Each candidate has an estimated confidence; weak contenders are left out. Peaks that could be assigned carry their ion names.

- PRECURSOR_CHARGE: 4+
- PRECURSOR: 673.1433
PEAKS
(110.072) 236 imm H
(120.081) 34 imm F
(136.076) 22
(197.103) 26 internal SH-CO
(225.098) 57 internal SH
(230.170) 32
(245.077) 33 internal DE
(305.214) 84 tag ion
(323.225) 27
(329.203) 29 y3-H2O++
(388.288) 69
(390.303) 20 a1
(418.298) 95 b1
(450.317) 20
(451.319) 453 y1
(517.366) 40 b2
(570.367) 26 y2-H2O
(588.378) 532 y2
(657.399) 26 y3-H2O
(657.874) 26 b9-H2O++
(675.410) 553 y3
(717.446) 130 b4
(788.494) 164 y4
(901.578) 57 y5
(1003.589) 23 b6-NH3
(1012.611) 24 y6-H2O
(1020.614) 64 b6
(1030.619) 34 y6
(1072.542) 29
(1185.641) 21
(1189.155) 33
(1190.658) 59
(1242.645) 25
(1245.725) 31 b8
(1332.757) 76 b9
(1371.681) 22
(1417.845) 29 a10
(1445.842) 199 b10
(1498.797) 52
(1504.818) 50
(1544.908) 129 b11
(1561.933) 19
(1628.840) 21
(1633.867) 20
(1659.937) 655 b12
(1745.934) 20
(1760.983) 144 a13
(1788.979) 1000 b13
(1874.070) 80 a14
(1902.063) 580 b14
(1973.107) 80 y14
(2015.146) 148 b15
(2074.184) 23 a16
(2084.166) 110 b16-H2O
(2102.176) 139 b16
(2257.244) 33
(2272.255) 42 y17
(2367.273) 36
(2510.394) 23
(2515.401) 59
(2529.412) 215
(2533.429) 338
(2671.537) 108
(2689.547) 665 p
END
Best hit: [TMTpro]-IVAEFRPQSLVDELLSHK[TMTpro] (confidence 99%)
Formula: C110[13C]14H203N27[15N]4O34; Taxon: Python bivittatus; Order taken from the database: A3-E4, F5-R6, P7-Q8

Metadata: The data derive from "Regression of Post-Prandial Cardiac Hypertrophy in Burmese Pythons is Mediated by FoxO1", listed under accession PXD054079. Sample species: Python bivittatus. Sample details: material: heart ventricle tissue; mixed: pooled feeding timepoints (TMT multiplex). Enzyme used for proteolysis: trypsin. Instrument of acquisition: Q Exactive HF-X. The software merged each recognised isotope cluster into one peak at charge 1.